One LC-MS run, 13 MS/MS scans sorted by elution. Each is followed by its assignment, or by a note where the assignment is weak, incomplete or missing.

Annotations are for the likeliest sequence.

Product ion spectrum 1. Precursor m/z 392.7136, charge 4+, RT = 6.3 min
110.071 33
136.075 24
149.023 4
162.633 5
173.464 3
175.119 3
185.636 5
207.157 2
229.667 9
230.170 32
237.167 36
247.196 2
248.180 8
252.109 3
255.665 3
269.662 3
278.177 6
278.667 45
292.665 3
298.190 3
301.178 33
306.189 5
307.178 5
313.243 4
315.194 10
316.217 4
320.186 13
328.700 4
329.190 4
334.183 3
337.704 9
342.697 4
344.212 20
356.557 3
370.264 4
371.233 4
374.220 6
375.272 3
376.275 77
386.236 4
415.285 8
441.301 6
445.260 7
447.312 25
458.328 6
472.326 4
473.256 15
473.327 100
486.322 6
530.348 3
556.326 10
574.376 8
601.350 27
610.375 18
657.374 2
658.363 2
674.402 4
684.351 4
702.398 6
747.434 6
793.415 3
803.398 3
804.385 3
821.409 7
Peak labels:
- 376.28: y1
- 447.31: y2
- 610.38: y3
- 747.43: y4
- 374.22: y4++
- 344.21: b1
- 473.26: b2
- 684.35: b4
- 821.41: b5
- 803.40: b5-H2O
- 804.39: b5-NH3
- 316.22: a1
- 445.26: a2
- 793.42: a5
- 110.07: imm H
- 136.08: imm Y
- 230.17: intact tag
ID: [TMT6plex]-NEPNHHYAK[TMT6plex]
How sure: 99%
Mods: a TMT 6/10/11-plex tag on the N-terminus and a TMT 6/10/11-plex tag on K9
Error: -3.5 ppm
Intensity explained: 39%
Observed mass: 1566.825 Da

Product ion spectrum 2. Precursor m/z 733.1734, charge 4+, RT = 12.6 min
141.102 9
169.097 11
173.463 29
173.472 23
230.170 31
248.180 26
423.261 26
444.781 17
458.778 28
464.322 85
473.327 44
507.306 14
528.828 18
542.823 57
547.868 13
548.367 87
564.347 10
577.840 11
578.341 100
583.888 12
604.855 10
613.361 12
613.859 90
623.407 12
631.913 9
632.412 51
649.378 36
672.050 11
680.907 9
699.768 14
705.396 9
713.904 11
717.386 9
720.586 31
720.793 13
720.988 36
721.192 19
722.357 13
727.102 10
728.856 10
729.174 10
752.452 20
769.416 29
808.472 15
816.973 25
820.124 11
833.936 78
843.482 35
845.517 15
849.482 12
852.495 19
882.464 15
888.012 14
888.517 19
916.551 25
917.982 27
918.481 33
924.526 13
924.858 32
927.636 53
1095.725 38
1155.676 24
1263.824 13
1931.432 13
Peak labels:
- 473.33: y2
- 927.64: y4
- 464.32: y4++
- 1095.73: y6
- 548.37: y6++
- 583.89: y7++
- 1263.82: y8
- 632.41: y8++
- 752.45: y10++
- 816.97: y11++
- 852.50: y12++
- 888.01: y13++
- 672.05: y16+++
- 845.52: b3
- 423.26: b3++
- 916.55: b4
- 458.78: b4++
- 507.31: b5++
- 542.82: b6++
- 1155.68: b7
- 578.34: b7++
- 613.86: b8++
- 649.38: b9++
- 713.90: b10++
- 769.42: b11++
- 833.94: b12++
- 882.46: b13++
- 917.98: b14++
- 843.48: y12-H2O++
- 604.86: b8-H2O++
- 705.40: b10-NH3++
- 141.10: internal AP-CO
- 169.10: internal AP
- 623.41: internal PAPK[TMT6plex]
- 230.17: intact tag
- 888.52: y13++ isotope
- 918.48: b14++ isotope
ID: [TMT6plex]-K[TMT6plex]EEAPAAAAEE[Dehydrated]EPAPAPK[TMT6plex]PK[TMT6plex]
How sure: 85%
Other possibilities: anything else (prob. 15%)
Mods: a TMT 6/10/11-plex tag on the N-terminus, a TMT 6/10/11-plex tag on K1, dehydration on E11, a TMT 6/10/11-plex tag on K18 and a TMT 6/10/11-plex tag on K20
Error: -3.0 ppm
Intensity explained: 74%
Observed mass: 2928.664 Da

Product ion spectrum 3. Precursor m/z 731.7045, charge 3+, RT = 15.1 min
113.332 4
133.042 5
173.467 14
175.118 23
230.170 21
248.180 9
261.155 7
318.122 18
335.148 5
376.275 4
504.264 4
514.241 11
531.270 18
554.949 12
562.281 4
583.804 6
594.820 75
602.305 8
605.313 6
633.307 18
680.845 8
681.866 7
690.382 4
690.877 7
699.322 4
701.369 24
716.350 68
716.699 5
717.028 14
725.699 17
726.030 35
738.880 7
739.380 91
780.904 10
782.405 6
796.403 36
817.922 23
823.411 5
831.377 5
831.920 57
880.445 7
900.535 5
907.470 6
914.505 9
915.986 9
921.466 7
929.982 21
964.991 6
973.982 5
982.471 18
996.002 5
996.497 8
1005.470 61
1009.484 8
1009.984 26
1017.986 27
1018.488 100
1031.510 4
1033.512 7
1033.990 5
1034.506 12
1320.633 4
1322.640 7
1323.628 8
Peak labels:
- 175.12: y1
- 335.15: y2
- 531.27: y4
- 602.31: y5
- 716.35: y6
- 831.38: y7
- 594.82: y8++
- 680.85: y10++
- 780.90: y12++
- 504.26: b2
- 633.31: b3
- 1005.47: b7
- 681.87: b8++
- 739.38: b9++
- 796.40: b10++
- 831.92: b11++
- 880.45: b12++
- 929.98: b13++
- 318.12: y2-NH3
- 514.24: y4-NH3
- 699.32: y6-NH3
- 823.41: b11-NH3++
- 921.47: b13-NH3++
- 605.31: a3
- 725.70: precursor-H2O+++
- 726.03: precursor-NH3+++
- 133.04: imm C(cam)
- 230.17: intact tag
ID: [TMT6plex]-Q[Ammonia-loss]YEVTGDK[TMT6plex]DNAPVC[Carbamidomethyl]R
How sure: 75%
Other possibilities: anything else (prob. 25%)
Observed mass: 2192.092 Da

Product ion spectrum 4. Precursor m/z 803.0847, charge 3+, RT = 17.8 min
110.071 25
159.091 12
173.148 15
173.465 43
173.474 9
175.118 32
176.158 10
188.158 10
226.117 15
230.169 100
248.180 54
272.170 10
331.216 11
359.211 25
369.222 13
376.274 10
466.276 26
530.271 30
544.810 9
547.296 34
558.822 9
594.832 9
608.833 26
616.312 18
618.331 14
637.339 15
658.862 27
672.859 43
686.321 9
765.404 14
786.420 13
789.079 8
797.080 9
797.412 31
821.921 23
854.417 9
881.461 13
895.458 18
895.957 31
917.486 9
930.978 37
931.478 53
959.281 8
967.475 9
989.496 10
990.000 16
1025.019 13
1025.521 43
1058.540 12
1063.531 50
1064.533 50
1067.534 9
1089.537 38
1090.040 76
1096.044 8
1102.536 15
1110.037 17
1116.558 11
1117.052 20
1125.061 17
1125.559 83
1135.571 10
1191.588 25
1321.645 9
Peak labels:
- 175.12: y1
- 547.30: y4
- 618.33: y5
- 765.40: y6
- 1063.53: y9
- 1191.59: y11
- 989.50: y16++
- 1025.02: y17++
- 359.21: b1
- 616.31: b4
- 608.83: b7++
- 637.34: b8++
- 672.86: b9++
- 821.92: b12++
- 895.46: b13++
- 930.98: b14++
- 1117.05: b17++
- 530.27: y4-NH3
- 1116.56: y10-H2O
- 331.22: a1
- 797.08: precursor-H2O+++
- 797.41: precursor-NH3+++
- 226.12: internal GAP
- 230.17: intact tag
- 895.96: b13++ isotope
- 931.48: b14++ isotope
- 990.00: y16++ isotope
- 1064.53: y9 isotope
ID: [TMT6plex]-EAGEGK[TMT6plex]E[Carbamidomethyl]GAPSNFAPQFR
How sure: 70%
Other possibilities: anything else (prob. 30%)
Observed mass: 2406.232 Da

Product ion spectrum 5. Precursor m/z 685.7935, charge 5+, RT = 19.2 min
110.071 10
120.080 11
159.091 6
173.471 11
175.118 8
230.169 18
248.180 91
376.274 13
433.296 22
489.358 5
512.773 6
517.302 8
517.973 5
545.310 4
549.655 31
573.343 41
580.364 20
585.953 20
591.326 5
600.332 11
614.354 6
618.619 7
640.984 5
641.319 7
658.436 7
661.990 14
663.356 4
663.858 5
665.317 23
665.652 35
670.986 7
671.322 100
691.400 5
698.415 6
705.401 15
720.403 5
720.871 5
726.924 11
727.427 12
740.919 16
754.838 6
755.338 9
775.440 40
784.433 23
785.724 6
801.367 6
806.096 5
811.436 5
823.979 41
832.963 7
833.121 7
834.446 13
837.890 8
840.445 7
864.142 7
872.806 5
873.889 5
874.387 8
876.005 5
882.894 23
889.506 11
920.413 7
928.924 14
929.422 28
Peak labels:
- 175.12: y1
- 698.42: y11++
- 726.92: y12++
- 517.30: y13+++
- 823.98: y14++
- 549.66: y14+++
- 545.31: b3
- 600.33: b9++
- 705.40: b11++
- 740.92: b12++
- 784.43: b13++
- 832.96: b14++
- 889.51: b15++
- 591.33: b9-H2O++
- 230.17: intact tag
- 727.43: y12++ isotope
ID: [TMT6plex]-ISDNRPVTSPLASPLPPGPQSQAGK[TMT6plex]PVVR with an M+1 precursor
How sure: 90%
Mods: a TMT 6/10/11-plex tag on the N-terminus and a TMT 6/10/11-plex tag on K25
Intensity explained: 24%
Observed mass: 3423.931 Da (M+1 peak)

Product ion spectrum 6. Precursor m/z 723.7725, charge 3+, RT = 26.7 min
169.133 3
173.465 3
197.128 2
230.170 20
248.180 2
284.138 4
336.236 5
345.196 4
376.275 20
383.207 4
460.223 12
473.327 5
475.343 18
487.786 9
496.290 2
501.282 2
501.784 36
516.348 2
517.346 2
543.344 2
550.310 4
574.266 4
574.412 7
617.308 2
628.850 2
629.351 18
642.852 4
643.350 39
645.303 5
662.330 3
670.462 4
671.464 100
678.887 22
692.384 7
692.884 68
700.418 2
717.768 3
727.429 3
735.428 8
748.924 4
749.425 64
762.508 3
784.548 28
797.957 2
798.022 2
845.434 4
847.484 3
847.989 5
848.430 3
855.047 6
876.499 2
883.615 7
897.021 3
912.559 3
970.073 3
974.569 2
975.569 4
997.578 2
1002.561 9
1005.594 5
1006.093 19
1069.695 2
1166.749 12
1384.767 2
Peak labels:
- 376.28: y1
- 475.34: y2
- 574.41: y3
- 671.46: y4
- 336.24: y4++
- 784.55: y5
- 883.62: y6
- 1069.70: y7
- 1166.75: y8
- 762.51: y9++
- 798.02: y10++
- 855.05: y11++
- 912.56: y12++
- 345.20: b1
- 460.22: b2
- 574.27: b3
- 645.30: b4
- 1002.56: b5
- 501.78: b5++
- 550.31: b6++
- 643.35: b7++
- 1384.77: b8
- 692.88: b8++
- 749.43: b9++
- 797.96: b10++
- 847.48: b11++
- 897.02: b12++
- 617.31: a4
- 974.57: a5
- 717.77: precursor-NH3+++
- 169.13: internal PV-CO
- 197.13: internal PV
- 284.14: internal PW
- 383.21: internal PWV
- 496.29: internal PWVL
- 543.34: internal NAK[TMT6plex]
- 230.17: intact tag
- 847.99: b11++ isotope
- 975.57: a5 isotope
ID: [TMT6plex]-DDNAK[TMT6plex]PWVLPVVK[TMT6plex] with an M+1 precursor
How sure: 99%
Mods: a TMT 6/10/11-plex tag on the N-terminus, a TMT 6/10/11-plex tag on K5 and a TMT 6/10/11-plex tag on K13
Intensity explained: 79%
Observed mass: 2168.296 Da (M+1 peak)

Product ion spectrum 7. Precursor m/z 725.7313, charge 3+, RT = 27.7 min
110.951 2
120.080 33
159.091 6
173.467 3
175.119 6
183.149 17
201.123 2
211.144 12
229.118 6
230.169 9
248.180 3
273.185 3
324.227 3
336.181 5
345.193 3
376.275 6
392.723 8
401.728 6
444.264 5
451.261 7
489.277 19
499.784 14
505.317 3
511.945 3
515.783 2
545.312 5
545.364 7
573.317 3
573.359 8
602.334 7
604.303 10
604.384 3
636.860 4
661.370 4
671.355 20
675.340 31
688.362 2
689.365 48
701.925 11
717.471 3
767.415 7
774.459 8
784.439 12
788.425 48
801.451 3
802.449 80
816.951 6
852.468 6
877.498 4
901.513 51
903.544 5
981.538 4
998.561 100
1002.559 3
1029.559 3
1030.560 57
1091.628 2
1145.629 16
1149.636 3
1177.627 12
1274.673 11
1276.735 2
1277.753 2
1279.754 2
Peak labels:
- 376.28: y1
- 505.32: y2
- 604.38: y3
- 717.47: y4
- 1145.63: y9
- 573.32: y9++
- 1274.67: y10
- 901.51: b3
- 451.26: b3++
- 1030.56: b4
- 515.78: b4++
- 1002.56: a4
- 230.17: intact tag
ID: [TMT6plex]-K[TMT6plex]EYEENGAGIVEK[TMT6plex] with a sodium ion in place of a proton (+21.982 Da) (unlocalised)
How sure: 90%
Observed mass: 2174.172 Da

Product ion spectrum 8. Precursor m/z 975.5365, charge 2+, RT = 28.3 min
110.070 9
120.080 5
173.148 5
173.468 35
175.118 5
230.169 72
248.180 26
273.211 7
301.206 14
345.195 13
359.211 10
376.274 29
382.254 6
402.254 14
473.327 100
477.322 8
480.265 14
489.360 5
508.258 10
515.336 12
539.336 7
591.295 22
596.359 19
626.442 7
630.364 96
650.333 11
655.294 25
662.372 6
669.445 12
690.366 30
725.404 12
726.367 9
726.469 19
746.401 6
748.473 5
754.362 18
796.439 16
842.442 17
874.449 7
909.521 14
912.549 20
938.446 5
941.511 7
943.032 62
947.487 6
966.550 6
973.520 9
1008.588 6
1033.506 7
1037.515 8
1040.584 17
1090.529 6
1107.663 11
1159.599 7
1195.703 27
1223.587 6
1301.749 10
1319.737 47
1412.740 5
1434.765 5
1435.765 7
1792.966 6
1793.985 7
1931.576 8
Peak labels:
- 376.27: y1
- 473.33: y2
- 669.45: y4
- 726.47: y5
- 912.55: y6
- 1195.70: y9
- 345.20: b1
- 508.26: b2
- 655.29: b3
- 754.36: b4
- 938.45: b6
- 1037.52: b7
- 1223.59: b8
- 591.30: b3-CH4SO
- 690.37: b4-CH4SO
- 874.45: b6-CH4SO
- 973.52: b7-CH4SO
- 1159.60: b8-CH4SO
- 1412.74: b11-CH4SO
- 480.27: a2
- 726.37: a4
- 943.03: precursor-CH4SO++
- 230.17: intact tag
ID: [TMT6plex]-DYM[Oxidation]VPSVWGPVPK[TMT6plex] with an M+1 precursor
How sure: 99%
Mods: a TMT 6/10/11-plex tag on the N-terminus, oxidation on M3 and a TMT 6/10/11-plex tag on K13
Intensity explained: 50%
Observed mass: 1949.058 Da (M+1 peak)

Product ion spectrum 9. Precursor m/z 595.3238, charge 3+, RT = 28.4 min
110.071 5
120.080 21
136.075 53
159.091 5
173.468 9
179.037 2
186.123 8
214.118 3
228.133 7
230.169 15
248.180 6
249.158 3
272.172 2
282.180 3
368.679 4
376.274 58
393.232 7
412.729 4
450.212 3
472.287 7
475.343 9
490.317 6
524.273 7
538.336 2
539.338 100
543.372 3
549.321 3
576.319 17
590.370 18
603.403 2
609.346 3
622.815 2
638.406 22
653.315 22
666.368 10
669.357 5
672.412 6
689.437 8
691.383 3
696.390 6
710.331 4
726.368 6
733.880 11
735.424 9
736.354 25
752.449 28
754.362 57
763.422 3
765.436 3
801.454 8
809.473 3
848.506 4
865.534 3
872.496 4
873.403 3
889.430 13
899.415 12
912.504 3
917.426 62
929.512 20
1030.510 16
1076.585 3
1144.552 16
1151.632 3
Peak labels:
- 376.27: y1
- 539.34: y2
- 638.41: y3
- 752.45: y4
- 865.53: y5
- 393.23: b1
- 524.27: b2
- 653.32: b3
- 754.36: b4
- 917.43: b5
- 1030.51: b6
- 1144.55: b7
- 735.42: y4-NH3
- 848.51: y5-NH3
- 736.35: b4-H2O
- 899.42: b5-H2O
- 726.37: a4
- 889.43: a5
- 186.12: internal NV-CO
- 214.12: internal NV
- 228.13: internal LN
- 136.08: imm Y
- 230.17: intact tag
ID: [TMT6plex]-YMETYLNVYK[TMT6plex] with an M+2 precursor
How sure: 99%
Mods: a TMT 6/10/11-plex tag on the N-terminus and a TMT 6/10/11-plex tag on K10
Intensity explained: 69%
Observed mass: 1782.950 Da (M+2 peak)

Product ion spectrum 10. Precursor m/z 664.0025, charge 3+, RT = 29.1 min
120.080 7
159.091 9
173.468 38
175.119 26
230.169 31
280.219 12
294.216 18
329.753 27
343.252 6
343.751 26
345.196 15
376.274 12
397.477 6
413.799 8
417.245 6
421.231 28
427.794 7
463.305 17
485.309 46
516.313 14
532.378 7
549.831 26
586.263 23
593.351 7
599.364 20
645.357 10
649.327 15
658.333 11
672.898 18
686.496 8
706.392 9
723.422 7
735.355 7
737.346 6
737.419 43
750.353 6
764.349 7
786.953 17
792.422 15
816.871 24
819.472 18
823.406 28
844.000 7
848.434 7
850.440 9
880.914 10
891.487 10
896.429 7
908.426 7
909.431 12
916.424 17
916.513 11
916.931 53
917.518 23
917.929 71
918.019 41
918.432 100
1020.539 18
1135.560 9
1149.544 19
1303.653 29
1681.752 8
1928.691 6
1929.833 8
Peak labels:
- 376.27: y1
- 463.31: y2
- 706.39: y4
- 819.47: y5
- 823.41: y12++
- 345.20: b1
- 735.36: b5
- 848.43: b6
- 159.09: imm W
- 230.17: intact tag
ID: [TMT6plex]-DGTTMLWDLNESK[TMT6plex] plus a sodium ion in place of a proton (+21.982 Da), site not determined
How sure: 40%
Other possibilities: anything else (prob. 60%)
Observed mass: 1988.986 Da

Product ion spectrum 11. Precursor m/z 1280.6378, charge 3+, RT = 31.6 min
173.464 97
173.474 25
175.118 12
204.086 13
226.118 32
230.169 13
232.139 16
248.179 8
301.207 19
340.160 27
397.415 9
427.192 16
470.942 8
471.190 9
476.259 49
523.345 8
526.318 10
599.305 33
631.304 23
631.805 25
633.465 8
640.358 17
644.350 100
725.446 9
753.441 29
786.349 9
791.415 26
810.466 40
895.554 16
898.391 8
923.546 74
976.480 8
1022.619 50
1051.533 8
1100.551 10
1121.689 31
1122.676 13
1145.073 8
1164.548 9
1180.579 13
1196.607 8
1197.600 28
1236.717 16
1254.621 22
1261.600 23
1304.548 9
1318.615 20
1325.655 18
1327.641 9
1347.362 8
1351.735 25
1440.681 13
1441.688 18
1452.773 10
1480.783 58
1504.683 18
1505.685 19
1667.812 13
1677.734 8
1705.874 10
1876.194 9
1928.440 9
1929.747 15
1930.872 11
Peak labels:
- 175.12: y1
- 232.14: y2
- 476.26: y4
- 644.35: y6
- 791.42: y7
- 1164.55: y10
- 1261.60: y11
- 631.30: y11++
- 1318.62: y12
- 1504.68: y14
- 301.21: b1
- 526.32: b3
- 640.36: b4
- 753.44: b5
- 810.47: b6
- 923.55: b7
- 1022.62: b8
- 1121.69: b9
- 1236.72: b10
- 1351.74: b11
- 1480.78: b12
- 1705.87: b14
- 1100.55: y10-CH4SO
- 1197.60: y11-CH4SO
- 599.31: y11-CH4SO++
- 1254.62: y12-CH4SO
- 1325.66: y13-CH4SO
- 1440.68: y14-CH4SO
- 1667.81: y16-CH4SO
- 725.45: a5
- 895.55: a7
- 226.12: internal PQ
- 340.16: internal PQN
- 427.19: internal PQNS
- 471.19: internal PPM[Oxidation]E
- 230.17: intact tag
- 631.81: y11++ isotope
- 1441.69: y14-CH4SO isotope
- 1505.69: y14 isotope
ID: [TMT6plex]-APQNLGIVVDDEPQNSTVNIDAGPPM[Oxidation]EFPAPFGR with an M+2 precursor
How sure: 95%
Mods: a TMT 6/10/11-plex tag on the N-terminus and oxidation on M26
Intensity explained: 75%
Observed mass: 3838.892 Da (M+2 peak)

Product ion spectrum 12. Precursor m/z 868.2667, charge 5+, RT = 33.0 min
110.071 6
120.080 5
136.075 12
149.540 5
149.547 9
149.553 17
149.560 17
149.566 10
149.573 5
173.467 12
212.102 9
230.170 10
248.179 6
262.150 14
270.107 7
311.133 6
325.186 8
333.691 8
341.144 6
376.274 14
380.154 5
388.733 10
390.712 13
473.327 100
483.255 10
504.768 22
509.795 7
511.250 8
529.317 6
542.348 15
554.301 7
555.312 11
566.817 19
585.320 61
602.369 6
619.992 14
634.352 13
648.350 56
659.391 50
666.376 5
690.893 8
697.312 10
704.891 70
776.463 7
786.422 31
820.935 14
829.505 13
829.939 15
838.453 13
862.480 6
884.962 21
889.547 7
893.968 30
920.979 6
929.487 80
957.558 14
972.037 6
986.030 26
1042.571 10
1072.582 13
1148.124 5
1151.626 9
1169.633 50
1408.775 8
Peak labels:
- 376.27: y1
- 473.33: y2
- 602.37: y3
- 659.39: y4
- 957.56: y8
- 1072.58: y9
- 1169.63: y10
- 585.32: y10++
- 862.48: y16++
- 542.35: b3
- 776.46: b5
- 388.73: b5++
- 889.55: b6
- 509.80: b7++
- 566.82: b8++
- 648.35: b9++
- 1408.78: b10
- 704.89: b10++
- 786.42: b11++
- 829.94: b12++
- 893.97: b13++
- 929.49: b14++
- 986.03: b15++
- 1042.57: b16++
- 1151.63: y10-H2O
- 820.94: b12-H2O++
- 884.96: b13-H2O++
- 920.98: b14-NH3++
- 1148.12: b18-H2O++
- 212.10: internal NP
- 270.11: internal PN[Deamidated]G
- 341.14: internal PN[Deamidated]GA
- 511.25: internal PN[Deamidated]GAGL
- 555.31: internal PSGSLL
- 110.07: imm H
- 136.08: imm Y
- 230.17: intact tag
ID: [TMT6plex]-ALQPHIENYIYSQAILQTVSNPSGSLLPN[Deamidated]GAGLGEPK[TMT6plex] with an M+1 precursor
How sure: 90%
Mods: a TMT 6/10/11-plex tag on the N-terminus, deamidation on N29 and a TMT 6/10/11-plex tag on K37
Intensity explained: 76%
Observed mass: 4336.297 Da (M+1 peak)

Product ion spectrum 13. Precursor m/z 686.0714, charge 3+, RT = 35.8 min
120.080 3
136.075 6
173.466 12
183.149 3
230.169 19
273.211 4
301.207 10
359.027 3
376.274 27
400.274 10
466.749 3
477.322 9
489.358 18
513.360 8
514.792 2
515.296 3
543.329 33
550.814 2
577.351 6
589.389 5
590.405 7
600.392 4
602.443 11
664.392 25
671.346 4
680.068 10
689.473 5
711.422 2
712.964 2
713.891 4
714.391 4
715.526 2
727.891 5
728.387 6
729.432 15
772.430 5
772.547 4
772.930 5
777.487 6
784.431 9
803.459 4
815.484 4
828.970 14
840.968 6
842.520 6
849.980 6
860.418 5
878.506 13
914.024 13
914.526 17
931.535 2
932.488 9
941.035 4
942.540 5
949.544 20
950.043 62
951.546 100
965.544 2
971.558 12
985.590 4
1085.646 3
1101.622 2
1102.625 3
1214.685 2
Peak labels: nothing assigned
ID: no reliable match
Observed mass: 2055.192 Da

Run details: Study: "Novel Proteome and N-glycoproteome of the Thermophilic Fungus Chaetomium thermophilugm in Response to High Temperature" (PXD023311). The sample comes from Thermochaetoides thermophila. Proteins were cut into peptides with trypsin. Note that the data were acquired on Q Exactive Plus with HCD fragmentation.